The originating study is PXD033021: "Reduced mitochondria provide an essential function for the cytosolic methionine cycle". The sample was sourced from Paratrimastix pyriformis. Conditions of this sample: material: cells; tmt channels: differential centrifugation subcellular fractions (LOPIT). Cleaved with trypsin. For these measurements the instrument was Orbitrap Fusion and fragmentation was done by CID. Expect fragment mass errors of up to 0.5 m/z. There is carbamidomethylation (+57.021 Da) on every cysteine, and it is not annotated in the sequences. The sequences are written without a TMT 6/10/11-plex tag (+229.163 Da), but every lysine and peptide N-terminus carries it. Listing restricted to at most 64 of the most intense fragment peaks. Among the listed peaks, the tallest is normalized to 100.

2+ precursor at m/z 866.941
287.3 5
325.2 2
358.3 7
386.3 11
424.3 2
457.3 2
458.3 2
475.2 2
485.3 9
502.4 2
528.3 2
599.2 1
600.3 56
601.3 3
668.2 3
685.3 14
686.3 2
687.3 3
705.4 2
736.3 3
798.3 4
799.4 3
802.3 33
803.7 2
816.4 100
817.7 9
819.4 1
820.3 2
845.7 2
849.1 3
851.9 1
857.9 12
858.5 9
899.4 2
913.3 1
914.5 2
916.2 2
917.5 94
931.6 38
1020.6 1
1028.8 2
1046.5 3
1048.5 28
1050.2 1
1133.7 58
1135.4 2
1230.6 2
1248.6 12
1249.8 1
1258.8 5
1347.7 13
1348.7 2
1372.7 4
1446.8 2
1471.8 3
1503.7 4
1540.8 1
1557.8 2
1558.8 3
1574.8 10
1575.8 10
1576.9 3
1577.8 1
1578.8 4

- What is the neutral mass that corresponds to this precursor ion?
  The expression (m/z − 1.00728) × 2 evaluates to 1731.867 Da.

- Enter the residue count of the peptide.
  A total of 14 residues.

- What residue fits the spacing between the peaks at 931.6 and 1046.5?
  The distance between the peaks is 114.9, which fits the residue mass of aspartate (D), 115.0.

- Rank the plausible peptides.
  GVVDSDDMPLNVSR [confident]

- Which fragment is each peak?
  287.3: b1, 358.3: a2, 386.3: b2, 485.3: b3, 600.3: b4, 601.3: b4 isotope, 685.3: y6, 686.3: y6 isotope, 687.3: b5, 798.3: y7-H2O, 802.3: b6, 816.4: y7, 857.9: precursor-H2O++, 917.5: b7, 931.6: y8, 1046.5: y9, 1048.5: b8, 1133.7: y10, 1248.6: y11, 1249.8: y11 isotope, 1258.8: b10, 1347.7: y12, 1348.7: y12 isotope, 1372.7: b11, 1471.8: b12, 1558.8: b13

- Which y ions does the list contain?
  y6, y7, y8, y9, y10, y11 and y12.